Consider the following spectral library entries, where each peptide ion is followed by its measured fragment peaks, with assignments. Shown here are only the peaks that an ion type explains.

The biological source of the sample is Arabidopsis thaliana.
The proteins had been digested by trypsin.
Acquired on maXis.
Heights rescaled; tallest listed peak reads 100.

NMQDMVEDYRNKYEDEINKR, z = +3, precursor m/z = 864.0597
(246.092 | 24) b2
(374.151 | 47) b3
(489.178 | 89) b4
(530.341 | 27) y4
(659.383 | 42) y5
(702.251 | 18) b6-NH3
(732.882 | 16) y11²⁺
(774.404 | 23) y6
(814.414 | 65) y12²⁺
(858.050 | 100) precursor-H2O³⁺
(871.932 | 15) y13²⁺
(903.443 | 20) y7
(936.450 | 57) y14²⁺
(1051.495 | 41) y16²⁺
(1066.515 | 17) y8
(1067.520 | 17) y8 13C
(1109.011 | 64) y17²⁺
(1164.032 | 40) y18-H2O²⁺
Certainty: very strong